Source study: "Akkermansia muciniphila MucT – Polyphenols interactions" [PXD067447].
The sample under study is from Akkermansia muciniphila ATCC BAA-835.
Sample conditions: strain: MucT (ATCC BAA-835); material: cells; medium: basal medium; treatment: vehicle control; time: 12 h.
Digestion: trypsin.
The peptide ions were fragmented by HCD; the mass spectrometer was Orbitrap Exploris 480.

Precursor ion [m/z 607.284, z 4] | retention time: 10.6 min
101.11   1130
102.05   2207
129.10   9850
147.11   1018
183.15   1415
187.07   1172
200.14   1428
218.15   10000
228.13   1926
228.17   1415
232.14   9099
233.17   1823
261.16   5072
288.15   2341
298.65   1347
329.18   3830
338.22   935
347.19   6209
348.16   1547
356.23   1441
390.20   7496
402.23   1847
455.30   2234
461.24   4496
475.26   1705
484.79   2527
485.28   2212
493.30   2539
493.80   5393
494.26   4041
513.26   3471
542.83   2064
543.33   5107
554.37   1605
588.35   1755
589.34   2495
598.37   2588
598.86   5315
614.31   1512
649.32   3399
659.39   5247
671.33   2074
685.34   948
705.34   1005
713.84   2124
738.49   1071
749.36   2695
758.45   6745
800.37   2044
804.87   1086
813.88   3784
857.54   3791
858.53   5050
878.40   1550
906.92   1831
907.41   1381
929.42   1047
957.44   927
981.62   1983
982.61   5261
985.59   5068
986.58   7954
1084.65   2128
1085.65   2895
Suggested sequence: RMPQTGEEAESPQKGDSWQHK
Reliability: almost certain, 99%
Chemical formula: C101H156N32O36S
Calculated mass: 2425.1081 Da
Intensity explained: 23%
Cleavages seen: 11 of 20
Source protein: RNA helicase (Amuc_0452, B2UNH8)
Protein positions: 444-464
Measured neutral mass: 2425.107 Da
What each peak is: immonium K (101.11), immonium E (102.05), y1-H2O (129.10), y1 (147.11), b2 (288.15), b5-H2O^2 (298.65), b4 (513.26), b5 (614.31), y11^2 (649.32), b6 (671.33), y5 (685.34), y12^2 (713.84), y13^2 (749.36), b7 (800.37), b15-H2O^2 (804.87), b15^2 (813.88), y15^2 (878.40), y16^2 (906.92), b8 (929.42), y17^2 (957.44)
Looks chimeric with: KVQVVALKDGR, charge 2, m/z 606.88; its peaks: b2 (228.17), y2 (232.14), b3 (356.23), b4 (455.30), y4 (475.26), b5 (554.37), y5 (588.35), y6 (659.39), b7 (738.49), y7 (758.45), b9 (981.62), y9 (985.59), y10 (1084.65)